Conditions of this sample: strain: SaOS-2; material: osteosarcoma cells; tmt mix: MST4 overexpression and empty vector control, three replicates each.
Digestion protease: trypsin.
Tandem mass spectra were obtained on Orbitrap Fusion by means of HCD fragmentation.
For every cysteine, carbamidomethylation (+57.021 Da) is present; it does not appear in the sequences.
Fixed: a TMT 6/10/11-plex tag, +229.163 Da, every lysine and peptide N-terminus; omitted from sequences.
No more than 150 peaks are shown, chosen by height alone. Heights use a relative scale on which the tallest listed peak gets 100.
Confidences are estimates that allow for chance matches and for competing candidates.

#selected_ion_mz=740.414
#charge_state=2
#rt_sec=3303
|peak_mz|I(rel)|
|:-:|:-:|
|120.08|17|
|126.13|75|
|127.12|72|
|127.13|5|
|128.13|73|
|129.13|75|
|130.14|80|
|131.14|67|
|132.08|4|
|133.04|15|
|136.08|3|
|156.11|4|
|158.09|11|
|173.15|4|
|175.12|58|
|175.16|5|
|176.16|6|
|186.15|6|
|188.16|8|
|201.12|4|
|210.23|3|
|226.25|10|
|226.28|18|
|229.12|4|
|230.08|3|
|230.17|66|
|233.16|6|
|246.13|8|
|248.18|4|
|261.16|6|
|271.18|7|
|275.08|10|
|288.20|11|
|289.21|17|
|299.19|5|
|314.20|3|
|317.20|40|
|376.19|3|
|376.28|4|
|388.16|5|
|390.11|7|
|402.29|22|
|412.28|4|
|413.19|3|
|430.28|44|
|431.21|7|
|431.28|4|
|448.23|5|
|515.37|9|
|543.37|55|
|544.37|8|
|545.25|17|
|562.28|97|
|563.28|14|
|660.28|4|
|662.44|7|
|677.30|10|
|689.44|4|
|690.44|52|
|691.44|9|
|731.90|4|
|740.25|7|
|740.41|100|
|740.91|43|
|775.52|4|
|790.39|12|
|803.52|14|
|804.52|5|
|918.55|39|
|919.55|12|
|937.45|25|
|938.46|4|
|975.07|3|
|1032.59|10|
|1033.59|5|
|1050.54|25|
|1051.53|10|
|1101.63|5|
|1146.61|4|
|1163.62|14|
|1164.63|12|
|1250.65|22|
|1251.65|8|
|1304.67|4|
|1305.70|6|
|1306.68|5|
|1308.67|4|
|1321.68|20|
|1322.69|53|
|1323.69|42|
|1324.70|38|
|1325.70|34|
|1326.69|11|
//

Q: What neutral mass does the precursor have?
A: Applying (m/z − 1.00728) × 2 yields 1478.813 Da.

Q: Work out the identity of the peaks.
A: precursor²⁺ 740.41, y4 562.28, reporter 130.14, reporter 129.13, reporter 126.13, reporter 128.13, reporter 127.12, reporter 131.14, whole tag 230.17, y1 175.12, b3 543.37, b4 690.44, b2 430.28, precursor²⁺ M+1 740.91, b1 317.20, b6 918.55, y8 1050.54, y7 937.45, a2 402.29, imm. F 120.08, a1 289.21, y4-NH3 545.25, imm. C(cam) 133.04, b5 803.52, y9 1163.62, y4 M+1 563.28, b6 M+1 919.55, y9 M+1 1164.63, y6 790.39, y1-NH3 158.09, y2 288.20, b7 1032.59, int. NC 275.08, y5 677.30, a3 515.37, b4 M+1 691.44, b3 M+1 544.37, a4 662.44, int. DNC 390.11, y3-NH3 431.21, y2-NH3 271.18, b9 1305.70, int. LF 261.16, int. LF-CO 233.16, y3 448.23, reporter 127.13, b5 M+1 804.52, int. NCL 388.16, b7 M+1 1033.59, y5-NH3 660.28, b2-H2O 412.28, y7 M+1 938.46, precursor-NH3²⁺ 731.90, b2 M+1 431.28, int. LD-CO 201.12, int. LD 229.12, int. FLD 376.19, int. DN 230.08

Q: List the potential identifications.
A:
- SLLFLDNCLR - very high

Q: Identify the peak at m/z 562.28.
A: Identity of m/z 562.28: y4 - the last 4 residues (NCLR), charge 1+.